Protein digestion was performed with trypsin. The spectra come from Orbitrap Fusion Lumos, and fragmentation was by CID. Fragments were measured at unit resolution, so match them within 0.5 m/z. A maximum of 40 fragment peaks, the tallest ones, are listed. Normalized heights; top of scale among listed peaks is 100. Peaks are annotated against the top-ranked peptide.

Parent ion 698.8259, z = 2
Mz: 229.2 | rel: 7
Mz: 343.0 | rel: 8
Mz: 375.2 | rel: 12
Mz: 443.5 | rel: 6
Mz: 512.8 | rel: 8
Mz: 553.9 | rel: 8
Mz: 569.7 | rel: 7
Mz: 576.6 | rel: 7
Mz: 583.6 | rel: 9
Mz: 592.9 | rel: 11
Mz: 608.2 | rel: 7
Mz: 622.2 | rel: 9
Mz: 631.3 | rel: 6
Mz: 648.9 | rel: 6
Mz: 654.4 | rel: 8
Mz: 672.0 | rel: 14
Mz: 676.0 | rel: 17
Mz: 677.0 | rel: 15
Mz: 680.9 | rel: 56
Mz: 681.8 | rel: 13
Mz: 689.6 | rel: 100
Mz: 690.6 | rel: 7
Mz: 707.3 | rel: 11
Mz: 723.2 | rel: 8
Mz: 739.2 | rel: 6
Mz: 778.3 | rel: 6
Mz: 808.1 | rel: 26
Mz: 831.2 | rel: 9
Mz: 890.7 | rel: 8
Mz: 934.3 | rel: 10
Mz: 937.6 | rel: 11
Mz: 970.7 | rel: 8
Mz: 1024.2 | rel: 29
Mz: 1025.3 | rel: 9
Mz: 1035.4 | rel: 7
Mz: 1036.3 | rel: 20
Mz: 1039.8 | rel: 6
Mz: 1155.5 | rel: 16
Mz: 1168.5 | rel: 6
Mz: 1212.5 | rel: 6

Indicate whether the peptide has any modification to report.
No, there is none to report.

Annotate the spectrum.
{"375.2": "y3", "707.3": "y6", "808.1": "y7", "937.6": "y8", "1024.2": "y9", "512.8": "y9++", "1155.5": "y10", "689.6": "prec-H2O++", "1025.3": "y9 isotope"}

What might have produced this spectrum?
1. QIMSETNSMDLK [very strong, 99%]

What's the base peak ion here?
The peak at m/z 689.6 is the ion prec-H2O++, which here means the whole peptide after loss of water.

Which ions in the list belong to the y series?
y3, y6, y7, y8, y9 and y10.